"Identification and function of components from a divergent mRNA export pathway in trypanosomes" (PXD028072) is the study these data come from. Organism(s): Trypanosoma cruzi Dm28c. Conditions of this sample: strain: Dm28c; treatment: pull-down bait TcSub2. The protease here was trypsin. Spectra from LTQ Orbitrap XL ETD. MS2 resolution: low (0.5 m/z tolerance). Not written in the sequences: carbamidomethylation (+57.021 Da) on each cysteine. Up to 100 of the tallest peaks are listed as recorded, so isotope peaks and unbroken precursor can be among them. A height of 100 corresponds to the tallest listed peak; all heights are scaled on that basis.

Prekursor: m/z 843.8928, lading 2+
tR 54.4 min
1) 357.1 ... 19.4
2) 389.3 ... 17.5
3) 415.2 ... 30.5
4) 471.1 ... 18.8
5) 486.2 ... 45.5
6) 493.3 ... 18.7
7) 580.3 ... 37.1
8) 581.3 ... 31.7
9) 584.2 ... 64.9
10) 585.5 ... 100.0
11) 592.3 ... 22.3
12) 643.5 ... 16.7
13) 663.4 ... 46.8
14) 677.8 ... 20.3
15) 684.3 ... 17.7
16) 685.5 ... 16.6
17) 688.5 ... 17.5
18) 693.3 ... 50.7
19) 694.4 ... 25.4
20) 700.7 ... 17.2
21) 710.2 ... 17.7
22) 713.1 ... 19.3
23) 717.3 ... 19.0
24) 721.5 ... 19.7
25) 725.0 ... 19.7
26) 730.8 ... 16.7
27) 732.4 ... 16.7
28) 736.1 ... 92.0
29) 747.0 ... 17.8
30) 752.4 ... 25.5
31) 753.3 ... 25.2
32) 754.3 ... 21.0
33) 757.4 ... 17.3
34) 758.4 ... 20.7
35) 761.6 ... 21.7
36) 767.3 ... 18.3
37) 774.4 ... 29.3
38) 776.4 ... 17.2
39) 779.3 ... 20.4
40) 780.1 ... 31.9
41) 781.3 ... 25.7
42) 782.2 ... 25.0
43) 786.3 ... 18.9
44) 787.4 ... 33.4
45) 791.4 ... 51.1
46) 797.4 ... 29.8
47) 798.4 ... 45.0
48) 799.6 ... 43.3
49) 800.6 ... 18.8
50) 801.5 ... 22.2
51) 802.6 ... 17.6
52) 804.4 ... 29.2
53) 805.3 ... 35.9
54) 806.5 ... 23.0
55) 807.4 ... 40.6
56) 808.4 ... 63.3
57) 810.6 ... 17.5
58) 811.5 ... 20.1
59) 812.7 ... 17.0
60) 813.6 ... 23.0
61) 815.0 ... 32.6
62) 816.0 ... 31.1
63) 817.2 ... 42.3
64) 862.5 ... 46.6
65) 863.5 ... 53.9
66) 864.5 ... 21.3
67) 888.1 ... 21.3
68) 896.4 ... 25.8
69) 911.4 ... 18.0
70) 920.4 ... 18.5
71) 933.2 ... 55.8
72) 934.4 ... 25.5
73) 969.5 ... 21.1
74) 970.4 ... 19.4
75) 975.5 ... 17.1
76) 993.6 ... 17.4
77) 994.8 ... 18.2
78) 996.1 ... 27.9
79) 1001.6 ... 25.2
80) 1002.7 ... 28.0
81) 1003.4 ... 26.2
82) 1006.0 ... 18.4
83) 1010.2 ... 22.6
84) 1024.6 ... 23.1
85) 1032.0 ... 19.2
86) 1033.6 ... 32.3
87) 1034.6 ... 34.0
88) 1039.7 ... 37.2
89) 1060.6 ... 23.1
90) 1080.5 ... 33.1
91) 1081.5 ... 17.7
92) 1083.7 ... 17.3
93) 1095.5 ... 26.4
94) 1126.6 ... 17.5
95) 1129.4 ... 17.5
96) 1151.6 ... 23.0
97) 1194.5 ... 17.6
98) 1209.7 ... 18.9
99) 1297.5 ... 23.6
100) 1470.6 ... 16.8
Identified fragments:
493.3  y5
592.3  y6 +V
663.4  y7 +A
791.4  y8 +Q
862.5  y9 +A
1080.5  y11 +FA
1209.7  y12 +E
754.3  b6
896.4  b8 +AA
1095.5  b10 +QA
1194.5  b11 +V
774.4  y8-NH3
807.4  b7-H2O
797.4  a7
1081.5  y11 M+1
Match: DQAYEFAAQAVM[+15.9949]GAAK
Conf.: 99%
Elemental formula: C73H111N19O25S
Calculated mass: 1685.7719 Da
Mass error: -0.5 ppm
Intensity explained: 16%
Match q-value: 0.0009
Precursor neutral mass: 1685.771 Da